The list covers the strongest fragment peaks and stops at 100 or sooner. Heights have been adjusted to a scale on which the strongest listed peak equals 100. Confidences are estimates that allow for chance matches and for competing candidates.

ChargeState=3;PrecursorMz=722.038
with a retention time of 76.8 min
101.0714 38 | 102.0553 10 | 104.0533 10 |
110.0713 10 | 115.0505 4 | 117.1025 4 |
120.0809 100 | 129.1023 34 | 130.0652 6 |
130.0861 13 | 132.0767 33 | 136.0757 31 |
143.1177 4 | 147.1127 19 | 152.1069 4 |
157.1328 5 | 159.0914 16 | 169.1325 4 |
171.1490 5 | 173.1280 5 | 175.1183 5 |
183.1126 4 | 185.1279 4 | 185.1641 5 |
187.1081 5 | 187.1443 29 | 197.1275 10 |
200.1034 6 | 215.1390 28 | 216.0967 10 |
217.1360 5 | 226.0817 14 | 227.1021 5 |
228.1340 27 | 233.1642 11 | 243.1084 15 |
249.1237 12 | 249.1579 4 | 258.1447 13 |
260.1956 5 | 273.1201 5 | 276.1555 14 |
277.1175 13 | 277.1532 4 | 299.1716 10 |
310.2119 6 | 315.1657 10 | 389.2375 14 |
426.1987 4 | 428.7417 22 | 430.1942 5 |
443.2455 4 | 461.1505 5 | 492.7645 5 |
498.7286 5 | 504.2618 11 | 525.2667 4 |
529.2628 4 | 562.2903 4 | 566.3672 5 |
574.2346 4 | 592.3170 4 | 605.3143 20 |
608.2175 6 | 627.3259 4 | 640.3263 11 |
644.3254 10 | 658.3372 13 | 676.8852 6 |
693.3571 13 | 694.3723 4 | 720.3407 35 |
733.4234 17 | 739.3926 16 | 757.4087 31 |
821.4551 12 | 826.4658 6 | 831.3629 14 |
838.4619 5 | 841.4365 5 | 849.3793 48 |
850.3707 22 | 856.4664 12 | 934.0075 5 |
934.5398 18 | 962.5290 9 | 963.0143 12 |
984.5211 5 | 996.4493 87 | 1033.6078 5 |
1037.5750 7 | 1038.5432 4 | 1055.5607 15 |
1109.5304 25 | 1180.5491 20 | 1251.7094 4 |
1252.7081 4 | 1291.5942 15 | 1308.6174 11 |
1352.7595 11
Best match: LTLDSQVVQALFEDTDIEK
Match confidence: confident, 99%
PTMs: none | Calculated monoisotopic mass: 2163.0947 Da | Intensity explained: 66% | Bond coverage: 15 of 18 | Precursor neutral mass: 2163.092 Da | Residues the ladder does not order: L1-T2, L3-D4, S5-Q6
Assigned peaks:
imm Q: 101.0714
imm E: 102.0553
imm F: 120.0809
y1-H2O: 129.1023
y2-NH3²⁺: 130.0652
y1-NH3: 130.0861
y1: 147.1127
internal AL-CO: 157.1328
internal AL: 185.1279
a2: 187.1443
b2-H2O: 197.1275
internal QA: 200.1034
b2: 215.1390
internal SQ: 216.0967
internal QV: 228.1340
internal FE-CO: 249.1237
y2-H2O: 258.1447
y2: 276.1555
internal FE: 277.1175
internal VQA: 299.1716
b3-H2O: 310.2119
internal SQV: 315.1657
y3: 389.2375
internal DSQV: 430.1942
b4: 443.2455
internal EDTD: 461.1505
y8²⁺: 498.7286
y4: 504.2618
y5: 605.3143
b6-H2O: 640.3263
b6: 658.3372
y6: 720.3407
b7-H2O: 739.3926
b7: 757.4087
y7-H2O: 831.3629
b8-H2O: 838.4619
y7: 849.3793
b8: 856.4664
b9: 984.5211
y8: 996.4493
b10-H2O: 1037.5750
b10-NH3: 1038.5432
b10: 1055.5607
y9: 1109.5304
y10: 1180.5491
y11-NH3: 1291.5942
y11: 1308.6174

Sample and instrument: Sample species: Homo sapiens. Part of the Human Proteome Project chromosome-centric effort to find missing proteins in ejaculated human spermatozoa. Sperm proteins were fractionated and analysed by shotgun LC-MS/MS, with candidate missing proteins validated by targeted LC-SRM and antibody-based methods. Experimental condition: material: ejaculated spermatozoa. Digestion of the proteins employed trypsin. Spectra were acquired by HCD fragmentation.